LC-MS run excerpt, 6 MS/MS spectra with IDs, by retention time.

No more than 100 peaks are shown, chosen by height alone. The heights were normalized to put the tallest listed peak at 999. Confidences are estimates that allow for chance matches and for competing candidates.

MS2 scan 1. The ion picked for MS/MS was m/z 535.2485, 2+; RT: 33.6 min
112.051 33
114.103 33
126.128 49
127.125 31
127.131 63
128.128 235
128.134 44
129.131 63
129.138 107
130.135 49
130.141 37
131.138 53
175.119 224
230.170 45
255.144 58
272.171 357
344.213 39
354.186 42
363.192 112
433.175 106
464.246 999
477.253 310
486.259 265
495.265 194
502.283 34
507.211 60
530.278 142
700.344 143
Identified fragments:
y1	175.119
y2	272.171
b1	344.213
b3	530.278
y2-17	255.144
b5-98	700.344
a3	502.283
p-98^2+	486.259
cleaved tag	230.170
tag reporter	126.128
tag reporter	127.125
tag reporter	127.131
tag reporter	128.128
tag reporter	128.134
tag reporter	129.131
tag reporter	129.138
tag reporter	130.135
tag reporter	130.141
tag reporter	131.138
Call: [TMT6plex]-NGETS[Phospho]PR (95%)
Theoretical neutral mass: 1068.4804 Da; Precursor mass error: +1.9 ppm; Backbone bonds with an ion: 4 of 6

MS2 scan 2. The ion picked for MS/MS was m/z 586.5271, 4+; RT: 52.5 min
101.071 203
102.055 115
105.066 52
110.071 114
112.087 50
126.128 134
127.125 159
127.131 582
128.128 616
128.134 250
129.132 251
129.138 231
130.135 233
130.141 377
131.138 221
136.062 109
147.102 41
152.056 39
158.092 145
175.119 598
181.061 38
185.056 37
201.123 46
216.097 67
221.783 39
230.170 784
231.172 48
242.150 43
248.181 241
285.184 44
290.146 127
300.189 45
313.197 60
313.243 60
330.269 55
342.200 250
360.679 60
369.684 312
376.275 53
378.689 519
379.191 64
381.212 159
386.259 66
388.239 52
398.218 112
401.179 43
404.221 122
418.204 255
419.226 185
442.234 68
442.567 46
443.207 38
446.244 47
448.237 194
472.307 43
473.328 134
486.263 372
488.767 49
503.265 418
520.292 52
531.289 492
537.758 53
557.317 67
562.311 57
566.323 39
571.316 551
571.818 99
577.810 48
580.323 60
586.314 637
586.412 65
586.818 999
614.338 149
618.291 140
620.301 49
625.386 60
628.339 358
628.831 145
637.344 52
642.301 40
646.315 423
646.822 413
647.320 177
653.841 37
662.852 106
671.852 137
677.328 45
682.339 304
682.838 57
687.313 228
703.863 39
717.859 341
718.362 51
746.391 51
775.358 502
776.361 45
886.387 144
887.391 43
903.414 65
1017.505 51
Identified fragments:
y1	175.119
y2	290.146
y3	418.204
y4	531.289
y5	646.315
y6	775.358
y7	903.414
b2	388.239
b3	503.265
b4	618.291
b7^2+	620.301
b8^2+	677.328
y1-17	158.092
y3-17	401.179
y7-17	886.387
y7-18^2+	443.207
b5-98	687.313
b7-98^2+	571.316
b8-98^2+	628.339
b9-98^2+	671.852
int(SQ)	216.097
int(LQ)	242.150
int(K[TMT6plex]N)	472.307
imm Q	101.071
imm E	102.055
imm R-17	112.087
cleaved tag	230.170
tag reporter	126.128
tag reporter	127.125
tag reporter	127.131
tag reporter	128.128
tag reporter	128.134
tag reporter	129.132
tag reporter	129.138
tag reporter	130.135
tag reporter	130.141
tag reporter	131.138
cleaved tag isotope	231.172
b7-98^2+ isotope	571.818
y5 isotope	647.320
y6 isotope	776.361
y7-17 isotope	887.391
Call: [TMT6plex]-GTDDS[Phospho]PK[TMT6plex]NSQEDLQDR (95%)
Theoretical neutral mass: 2342.0793 Da; Precursor mass error: -0.0 ppm; Backbone bonds with an ion: 12 of 15

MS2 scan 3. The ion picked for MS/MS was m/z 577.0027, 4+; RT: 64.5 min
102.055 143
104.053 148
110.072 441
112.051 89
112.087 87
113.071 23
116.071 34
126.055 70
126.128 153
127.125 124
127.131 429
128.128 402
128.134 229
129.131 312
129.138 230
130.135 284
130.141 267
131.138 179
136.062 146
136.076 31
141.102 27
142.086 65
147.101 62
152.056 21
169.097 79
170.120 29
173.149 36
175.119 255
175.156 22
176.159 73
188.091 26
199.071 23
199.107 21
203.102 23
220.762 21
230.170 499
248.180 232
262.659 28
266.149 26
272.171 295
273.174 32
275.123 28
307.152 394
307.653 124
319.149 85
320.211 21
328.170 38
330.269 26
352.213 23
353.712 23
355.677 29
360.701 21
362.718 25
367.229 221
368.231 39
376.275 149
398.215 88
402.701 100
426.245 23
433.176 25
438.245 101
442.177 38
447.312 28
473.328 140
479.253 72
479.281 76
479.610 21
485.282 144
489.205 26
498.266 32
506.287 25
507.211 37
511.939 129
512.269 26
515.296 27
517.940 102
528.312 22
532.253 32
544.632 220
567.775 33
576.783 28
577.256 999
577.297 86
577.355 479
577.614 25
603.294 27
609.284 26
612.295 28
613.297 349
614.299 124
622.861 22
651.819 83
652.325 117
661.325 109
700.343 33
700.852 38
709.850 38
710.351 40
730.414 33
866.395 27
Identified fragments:
y1	175.119
y2	272.171
b1	367.229
b2	498.266
b3	613.297
b3^2+	307.152
b4	710.351
b4^2+	355.677
y4-98	438.245
int(PPA)	266.149
imm M	104.053
imm H	110.072
imm R-17	112.087
cleaved tag	230.170
tag reporter	126.128
tag reporter	127.125
tag reporter	127.131
tag reporter	128.128
tag reporter	128.134
tag reporter	129.131
tag reporter	129.138
tag reporter	130.135
tag reporter	130.141
tag reporter	131.138
y2 isotope	273.174
b3^2+ isotope	307.653
b1 isotope	368.231
b3 isotope	614.299
Call: [TMT6plex]-HMDPPPAPMQDRS[Phospho]PS[Phospho]PR (90%)
Theoretical neutral mass: 2303.9785 Da; Precursor mass error: +1.4 ppm; Backbone bonds with an ion: 6 of 16

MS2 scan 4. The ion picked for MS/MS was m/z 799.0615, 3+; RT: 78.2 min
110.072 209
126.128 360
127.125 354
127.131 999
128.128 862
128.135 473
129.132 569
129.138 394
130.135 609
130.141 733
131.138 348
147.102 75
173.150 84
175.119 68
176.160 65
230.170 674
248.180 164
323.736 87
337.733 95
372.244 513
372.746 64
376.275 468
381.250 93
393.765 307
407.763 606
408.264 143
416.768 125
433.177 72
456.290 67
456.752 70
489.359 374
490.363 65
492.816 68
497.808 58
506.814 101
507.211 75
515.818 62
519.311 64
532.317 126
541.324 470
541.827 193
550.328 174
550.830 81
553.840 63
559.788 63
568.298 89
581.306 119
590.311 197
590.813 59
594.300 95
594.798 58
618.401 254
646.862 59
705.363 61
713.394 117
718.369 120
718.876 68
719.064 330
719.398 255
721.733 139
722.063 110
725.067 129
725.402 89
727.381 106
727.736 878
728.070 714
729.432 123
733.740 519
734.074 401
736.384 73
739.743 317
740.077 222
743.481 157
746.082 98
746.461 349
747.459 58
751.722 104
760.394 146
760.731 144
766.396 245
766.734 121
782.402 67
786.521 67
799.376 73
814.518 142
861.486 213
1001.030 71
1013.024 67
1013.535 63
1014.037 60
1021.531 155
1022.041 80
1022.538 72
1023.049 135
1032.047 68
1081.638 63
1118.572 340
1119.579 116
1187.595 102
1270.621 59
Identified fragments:
y1	376.275
y2	489.359
y3	618.401
y4	746.461
y5	861.486
y7	1118.572
y7^2+	559.788
b2^2+	337.733
b4^2+	456.752
y4-17	729.432
y8-98	1187.595
y8-98^2+	594.300
b3-98	743.481
b3-98^2+	372.244
b4-98	814.518
b4-98^2+	407.763
b5-98^2+	456.290
b6-98^2+	506.814
b7-98^2+	590.311
p-98^3+	766.396
cleaved tag	230.170
tag reporter	126.128
tag reporter	127.125
tag reporter	127.131
tag reporter	128.128
tag reporter	128.135
tag reporter	129.132
tag reporter	129.138
tag reporter	130.135
tag reporter	130.141
tag reporter	131.138
b3-98^2+ isotope	372.746
b4-98^2+ isotope	408.264
y2 isotope	490.363
b7-98^2+ isotope	590.813
y8-98^2+ isotope	594.798
y4 isotope	747.459
p-98^3+ isotope	766.734
y7 isotope	1119.579
Call: [TMT6plex]-SK[TMT6plex]S[Phospho]APTS[Phospho]PC[Carbamidomethyl]DQELK[TMT6plex] (98%)
Theoretical neutral mass: 2394.1512 Da; Precursor mass error: +4.8 ppm; Backbone bonds with an ion: 8 of 13

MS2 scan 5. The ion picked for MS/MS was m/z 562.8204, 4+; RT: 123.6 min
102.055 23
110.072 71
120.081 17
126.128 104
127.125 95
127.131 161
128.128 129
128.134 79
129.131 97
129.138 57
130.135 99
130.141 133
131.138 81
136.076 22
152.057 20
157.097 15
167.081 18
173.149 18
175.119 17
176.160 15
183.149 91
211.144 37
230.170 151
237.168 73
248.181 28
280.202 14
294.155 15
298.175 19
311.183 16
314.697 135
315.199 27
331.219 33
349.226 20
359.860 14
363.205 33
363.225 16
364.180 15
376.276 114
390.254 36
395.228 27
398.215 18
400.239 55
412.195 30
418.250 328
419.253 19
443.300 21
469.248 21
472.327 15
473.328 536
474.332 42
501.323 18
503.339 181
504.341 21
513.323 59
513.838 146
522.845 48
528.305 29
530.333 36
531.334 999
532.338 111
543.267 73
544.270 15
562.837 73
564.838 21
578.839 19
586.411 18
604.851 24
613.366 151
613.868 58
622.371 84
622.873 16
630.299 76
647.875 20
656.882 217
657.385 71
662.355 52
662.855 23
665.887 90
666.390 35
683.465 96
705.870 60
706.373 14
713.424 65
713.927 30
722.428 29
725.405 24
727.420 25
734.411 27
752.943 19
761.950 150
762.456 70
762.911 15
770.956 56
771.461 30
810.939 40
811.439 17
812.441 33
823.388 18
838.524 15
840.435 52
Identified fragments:
y1	376.276
y2	473.328
y2^2+	237.168
y3	586.411
y4	683.465
y9^2+	662.355
y10^2+	705.870
y12^2+	810.939
b1	331.219
b2	418.250
b3	531.334
b6	838.524
y8-98^2+	564.838
y9-98^2+	613.366
y10-98^2+	656.882
y11-98^2+	713.424
y12-98^2+	761.950
b2-18	400.239
b3-18	513.323
b12-98^2+	734.411
a2	390.254
a3	503.339
int(LP-28)	183.149
int(LP)	211.144
int(SLP)	298.175
int(PGR)	311.183
int(SLPP)	395.228
int(SPGR)	398.215
imm Y	136.076
cleaved tag	230.170
tag reporter	126.128
tag reporter	127.125
tag reporter	127.131
tag reporter	128.128
tag reporter	128.134
tag reporter	129.131
tag reporter	129.138
tag reporter	130.135
tag reporter	130.141
tag reporter	131.138
b2 isotope	419.253
y2 isotope	474.332
a3 isotope	504.341
b3 isotope	532.338
y9-98^2+ isotope	613.868
y10-98^2+ isotope	657.385
y9^2+ isotope	662.855
y10^2+ isotope	706.373
y11-98^2+ isotope	713.927
y12-98^2+ isotope	762.456
y12^2+ isotope	811.439
Call: [TMT6plex]-TSLPPISPGRYS[Phospho]PIPK[TMT6plex] (99%)
Theoretical neutral mass: 2247.2434 Da; Precursor mass error: +4.0 ppm; Backbone bonds with an ion: 10 of 15

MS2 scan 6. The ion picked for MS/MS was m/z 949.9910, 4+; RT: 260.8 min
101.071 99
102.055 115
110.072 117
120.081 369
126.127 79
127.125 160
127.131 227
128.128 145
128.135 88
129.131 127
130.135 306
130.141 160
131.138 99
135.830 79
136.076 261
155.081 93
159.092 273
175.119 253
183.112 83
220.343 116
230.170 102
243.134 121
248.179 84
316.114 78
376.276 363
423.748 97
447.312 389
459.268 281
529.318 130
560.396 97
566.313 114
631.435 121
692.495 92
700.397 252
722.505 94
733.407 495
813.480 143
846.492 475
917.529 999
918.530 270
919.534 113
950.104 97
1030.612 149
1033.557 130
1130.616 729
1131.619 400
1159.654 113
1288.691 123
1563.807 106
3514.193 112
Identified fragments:
y1	175.119
y6	700.397
y7	813.480
y9	1033.557
y10	1130.616
y12	1288.691
y15	1563.807
b3	529.318
b5	733.407
b6	846.492
b7	917.529
b8	1030.612
b9	1159.654
int(PG)	155.081
int(IE)	243.134
int(EGE)	316.114
imm Q	101.071
imm E	102.055
imm F	120.081
imm Y	136.076
imm W	159.092
cleaved tag	230.170
tag reporter	126.127
tag reporter	127.125
tag reporter	127.131
tag reporter	128.128
tag reporter	128.135
tag reporter	129.131
tag reporter	130.135
tag reporter	130.141
tag reporter	131.138
b7 isotope	918.530
b7 2nd isotope	919.534
y10 isotope	1131.619
Call: [TMT6plex]-LADFGLAIEVEGEQQAWFGFAGTPGYLSPEVLR (90%)
Theoretical neutral mass: 3795.9351 Da; Precursor mass error: -0.1 ppm; Backbone bonds with an ion: 13 of 32

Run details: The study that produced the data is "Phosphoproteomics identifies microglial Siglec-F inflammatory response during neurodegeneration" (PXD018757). organism=Mus musculus. Sample conditions: method: TMT labelled, phosphopeptide enrichment, LC-MS/MS. The proteins had been digested by trypsin. How were the ions fragmented? By HCD.